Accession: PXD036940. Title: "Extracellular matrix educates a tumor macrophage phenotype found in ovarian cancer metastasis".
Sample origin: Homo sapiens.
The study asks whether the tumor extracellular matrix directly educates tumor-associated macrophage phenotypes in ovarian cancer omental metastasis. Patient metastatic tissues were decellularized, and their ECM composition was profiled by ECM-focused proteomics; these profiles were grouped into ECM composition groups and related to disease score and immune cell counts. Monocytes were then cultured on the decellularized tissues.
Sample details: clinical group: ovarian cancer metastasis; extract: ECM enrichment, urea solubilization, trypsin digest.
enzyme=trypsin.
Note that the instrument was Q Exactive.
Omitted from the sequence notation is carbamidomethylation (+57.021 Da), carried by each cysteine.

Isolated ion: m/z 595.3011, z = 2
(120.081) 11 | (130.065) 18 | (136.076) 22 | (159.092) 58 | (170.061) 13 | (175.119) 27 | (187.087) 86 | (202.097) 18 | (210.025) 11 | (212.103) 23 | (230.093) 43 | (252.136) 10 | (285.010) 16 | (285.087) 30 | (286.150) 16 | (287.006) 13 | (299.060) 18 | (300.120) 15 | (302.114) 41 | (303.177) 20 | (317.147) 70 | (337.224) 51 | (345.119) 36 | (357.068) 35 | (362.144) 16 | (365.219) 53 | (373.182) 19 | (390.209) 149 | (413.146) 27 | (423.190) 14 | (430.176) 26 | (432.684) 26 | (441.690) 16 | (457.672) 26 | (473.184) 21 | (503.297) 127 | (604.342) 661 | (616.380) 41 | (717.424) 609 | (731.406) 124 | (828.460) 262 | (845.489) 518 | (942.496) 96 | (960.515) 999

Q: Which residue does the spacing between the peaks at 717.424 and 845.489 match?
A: The residue matching the gap of 128.065 is glutamine (Q), residue mass 128.059.

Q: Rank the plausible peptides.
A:
1. (carb)-WDQLTLSQR [0.85]

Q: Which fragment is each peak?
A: y8 960.515, y5 604.342, y6 717.424, y7 845.489, y7-17 828.460, y3 390.209, y4 503.297, y8-18 942.496, Imm-W 159.092, b1 230.093, b2 345.119, y1 175.119, b3 473.184, y2 303.177, y3-17 373.182, a1 202.097, y2-17 286.150

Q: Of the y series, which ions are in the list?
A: y1, y2, y3, y4, y5, y6, y7 and y8.

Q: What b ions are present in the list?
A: b1, b2 and b3.

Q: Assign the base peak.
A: The ion at m/z 960.515 is y8, corresponding to the last 8 residues (DQLTLSQR), charge 1+.

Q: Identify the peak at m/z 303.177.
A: m/z 303.177 represents y2, namely the last 2 residues (QR), charge 1+.